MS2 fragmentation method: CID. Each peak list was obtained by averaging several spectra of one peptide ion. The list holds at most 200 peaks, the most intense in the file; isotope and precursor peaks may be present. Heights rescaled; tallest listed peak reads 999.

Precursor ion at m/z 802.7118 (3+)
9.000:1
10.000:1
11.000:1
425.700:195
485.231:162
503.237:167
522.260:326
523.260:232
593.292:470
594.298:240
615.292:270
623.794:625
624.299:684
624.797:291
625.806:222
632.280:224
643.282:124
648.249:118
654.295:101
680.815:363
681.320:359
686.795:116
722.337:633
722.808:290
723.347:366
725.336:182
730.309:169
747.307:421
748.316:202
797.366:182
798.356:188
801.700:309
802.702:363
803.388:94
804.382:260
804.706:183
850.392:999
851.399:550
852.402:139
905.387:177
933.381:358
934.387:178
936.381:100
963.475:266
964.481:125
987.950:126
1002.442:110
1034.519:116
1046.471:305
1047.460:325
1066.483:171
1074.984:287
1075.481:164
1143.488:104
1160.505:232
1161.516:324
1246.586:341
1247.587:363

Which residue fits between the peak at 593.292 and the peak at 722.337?
The difference is 129.045, which corresponds to glutamate (E), residue mass 129.043.

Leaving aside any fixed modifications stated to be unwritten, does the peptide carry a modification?
Negative.

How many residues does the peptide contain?
22 residues in total.

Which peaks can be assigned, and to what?
850.392	y_7
624.299	y_11++ isotope
722.337	y_6
623.794	y_11++
851.399	y_7 isotope
593.292	y_5
747.307	b_8
723.347	y_6 isotope
680.815	y_12++
1247.587	y_11 isotope
802.702	parent+++
681.320	y_12++ isotope
933.381	b_9
1246.586	y_11
522.260	y_4
1047.460	b_10 isotope
1161.516	b_11 isotope
1046.471	b_10
624.797	y_11++ 2nd isotope
1074.984	y_19++
615.292	y_11-NH3++
963.475	y_8
594.298	y_5 isotope
523.260	y_4 isotope
1160.505	b_11
632.280	b_7
748.316	b_8 isotope
425.700	y_7++
934.387	b_9 isotope
905.387	a_9
503.237	b_6
1075.481	y_19++ isotope
485.231	b_6-H2O
852.402	y_7 2nd isotope
987.950	y_17++
964.481	y_8 isotope
1034.519	y_9
1143.488	b_11-NH3
654.295	internal-PDAIQE

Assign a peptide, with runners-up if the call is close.
  SAVSSAEDWLNPDAIQEAFEAR: 0.99